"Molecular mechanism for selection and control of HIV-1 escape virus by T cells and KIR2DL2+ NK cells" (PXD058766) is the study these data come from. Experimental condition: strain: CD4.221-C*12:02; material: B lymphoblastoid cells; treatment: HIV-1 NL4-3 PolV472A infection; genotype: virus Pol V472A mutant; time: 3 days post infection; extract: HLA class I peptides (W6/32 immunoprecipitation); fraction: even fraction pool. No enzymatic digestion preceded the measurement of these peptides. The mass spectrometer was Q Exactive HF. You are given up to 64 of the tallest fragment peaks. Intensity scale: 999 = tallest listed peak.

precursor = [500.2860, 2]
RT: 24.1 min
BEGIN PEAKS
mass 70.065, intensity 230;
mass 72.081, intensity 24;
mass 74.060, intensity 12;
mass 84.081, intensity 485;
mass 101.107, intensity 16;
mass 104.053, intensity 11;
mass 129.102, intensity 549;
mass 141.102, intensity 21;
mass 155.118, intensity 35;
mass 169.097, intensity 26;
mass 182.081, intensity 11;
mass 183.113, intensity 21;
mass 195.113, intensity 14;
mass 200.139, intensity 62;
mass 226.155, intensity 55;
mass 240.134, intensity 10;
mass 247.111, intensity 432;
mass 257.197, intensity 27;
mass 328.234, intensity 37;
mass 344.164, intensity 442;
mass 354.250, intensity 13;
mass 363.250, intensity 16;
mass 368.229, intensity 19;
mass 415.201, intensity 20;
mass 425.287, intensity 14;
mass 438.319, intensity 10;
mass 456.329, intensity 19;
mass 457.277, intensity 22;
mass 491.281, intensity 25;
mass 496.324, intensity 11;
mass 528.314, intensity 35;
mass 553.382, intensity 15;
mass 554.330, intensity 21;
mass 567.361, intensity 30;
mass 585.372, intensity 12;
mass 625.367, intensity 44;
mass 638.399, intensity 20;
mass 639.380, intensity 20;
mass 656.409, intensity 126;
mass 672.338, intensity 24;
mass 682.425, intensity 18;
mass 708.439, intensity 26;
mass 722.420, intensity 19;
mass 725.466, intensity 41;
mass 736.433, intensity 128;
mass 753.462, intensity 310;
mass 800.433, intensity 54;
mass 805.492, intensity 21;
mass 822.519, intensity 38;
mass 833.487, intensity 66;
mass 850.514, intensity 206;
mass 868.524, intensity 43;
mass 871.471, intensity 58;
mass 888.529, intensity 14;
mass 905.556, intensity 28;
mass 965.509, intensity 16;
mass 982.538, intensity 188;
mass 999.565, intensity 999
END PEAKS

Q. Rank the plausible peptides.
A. KAKKEAPPM (0.99)

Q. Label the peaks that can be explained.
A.
ion	m/z
imm(P)	70.065
imm(K-17)	84.081
a1	101.107
imm(M)	104.053
internal-AP-28	141.102
internal-AP	169.097
b2-17	183.113
internal-PP	195.113
b2	200.139
y2	247.111
internal-KK	257.197
b3	328.234
y3	344.164
b7-18^2	368.229
y4	415.201
b4-18	438.319
b4	456.329
internal-AKKE	457.277
precursor-18^2	491.281
b5-18	567.361
b5	585.372
b6-18	638.399
b6-17	639.380
b6	656.409
y6	672.338
a7	725.466
b7-17	736.433
b7	753.462
y7	800.433
a8	822.519
b8-17	833.487
b8	850.514
y8	871.471
precursor	999.565

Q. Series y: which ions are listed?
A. y2, y3, y4, y6, y7 and y8.

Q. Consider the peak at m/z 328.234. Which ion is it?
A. m/z: 328.234 | Ion: b3 | Description: the first 3 residues (KAK), charge 1+

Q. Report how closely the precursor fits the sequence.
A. Expected m/z 500.2864; deviation -0.8 ppm.

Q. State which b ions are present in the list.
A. b2, b3, b4, b5, b6, b7 and b8.